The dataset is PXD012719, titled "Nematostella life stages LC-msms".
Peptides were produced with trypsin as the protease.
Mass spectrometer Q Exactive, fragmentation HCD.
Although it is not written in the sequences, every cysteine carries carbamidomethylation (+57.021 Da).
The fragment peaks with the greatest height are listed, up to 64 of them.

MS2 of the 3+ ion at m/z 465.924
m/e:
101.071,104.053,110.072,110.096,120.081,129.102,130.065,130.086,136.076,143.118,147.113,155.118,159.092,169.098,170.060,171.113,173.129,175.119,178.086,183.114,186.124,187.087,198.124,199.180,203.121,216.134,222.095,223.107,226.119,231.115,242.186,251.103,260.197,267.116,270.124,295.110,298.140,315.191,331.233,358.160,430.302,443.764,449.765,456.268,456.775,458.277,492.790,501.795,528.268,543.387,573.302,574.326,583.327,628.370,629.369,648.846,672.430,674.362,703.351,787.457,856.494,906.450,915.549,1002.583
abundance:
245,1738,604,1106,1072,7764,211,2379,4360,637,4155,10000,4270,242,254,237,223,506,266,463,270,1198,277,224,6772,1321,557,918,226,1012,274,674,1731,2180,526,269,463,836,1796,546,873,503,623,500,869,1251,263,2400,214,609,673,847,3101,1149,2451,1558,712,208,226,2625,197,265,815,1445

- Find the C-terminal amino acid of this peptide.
  Lysine, K.

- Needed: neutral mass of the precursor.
  1394.750 Da. Working: subtract the proton mass 1.00728 from the m/z, then multiply by 3.

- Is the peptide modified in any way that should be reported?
  The answer is no.

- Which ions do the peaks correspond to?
  104.053 imm M | 129.102 y1-H2O | 130.086 y1-NH3 | 136.076 imm Y | 143.118 int(VA-CO) | 147.113 y1 | 171.113 int(VA) | 198.124 int(SK-H2O) | 203.121 a2 | 216.134 int(SK) | 223.107 int(YS-CO) | 231.115 b2 | 242.186 y2-H2O | 251.103 int(YS) | 260.197 y2 | 267.116 int(MY-CO) | 295.110 int(MY) | 331.233 y3 | 358.160 int(DEL) | 430.302 y4 | 449.765 y8-NH3++ | 458.277 y8++ | 492.790 y9-H2O++ | 501.795 y9++ | 543.387 y5 | 574.326 y10-H2O++ | 583.327 y10++ | 648.846 y11++ | 672.430 y6 | 787.457 y7 | 915.549 y8 | 1002.583 y9

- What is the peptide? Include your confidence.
  VMYSKDELVALK
How sure: confident, 99%

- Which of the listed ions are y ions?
  y1, y2, y3, y4, y5, y6, y7, y8, y9, y10 and y11.